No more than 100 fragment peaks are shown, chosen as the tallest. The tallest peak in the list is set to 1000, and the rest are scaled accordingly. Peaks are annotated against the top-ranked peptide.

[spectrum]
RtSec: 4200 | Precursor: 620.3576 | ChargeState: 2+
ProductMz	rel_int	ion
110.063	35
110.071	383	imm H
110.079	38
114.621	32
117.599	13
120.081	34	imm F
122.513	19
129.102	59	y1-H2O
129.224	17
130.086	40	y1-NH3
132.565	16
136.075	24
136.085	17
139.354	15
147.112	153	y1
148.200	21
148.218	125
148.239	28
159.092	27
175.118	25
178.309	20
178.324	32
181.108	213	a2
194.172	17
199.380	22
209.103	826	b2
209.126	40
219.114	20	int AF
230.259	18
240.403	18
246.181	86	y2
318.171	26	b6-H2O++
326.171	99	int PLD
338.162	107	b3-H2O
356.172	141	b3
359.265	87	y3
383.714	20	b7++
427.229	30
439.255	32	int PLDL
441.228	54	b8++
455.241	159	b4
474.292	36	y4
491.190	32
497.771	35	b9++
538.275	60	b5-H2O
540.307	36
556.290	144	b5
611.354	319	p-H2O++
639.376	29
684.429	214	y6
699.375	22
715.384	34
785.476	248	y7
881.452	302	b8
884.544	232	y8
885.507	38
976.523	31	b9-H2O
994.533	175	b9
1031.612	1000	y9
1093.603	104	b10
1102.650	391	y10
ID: HAFVTPLDLVK
How sure: 0.99
Elemental formula: C59H94N14O15
Calculated monoisotopic mass: 1238.7023 Da
Matched intensity: 87%
Backbone bonds with an ion: 9 of 10
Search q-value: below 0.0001
Measured neutral mass: 1238.701 Da
Order not shown by the fragments: P6-L7

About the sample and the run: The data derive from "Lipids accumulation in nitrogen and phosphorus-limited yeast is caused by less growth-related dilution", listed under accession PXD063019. Species listed for the study: Yarrowia lipolytica and Rhodotorula toruloides. Conditions of this sample: strain: IFO0880; material: cells; method: label-free data-dependent acquisition, Orbitrap Fusion Lumos. enzyme=trypsin. The fragments were produced by HCD.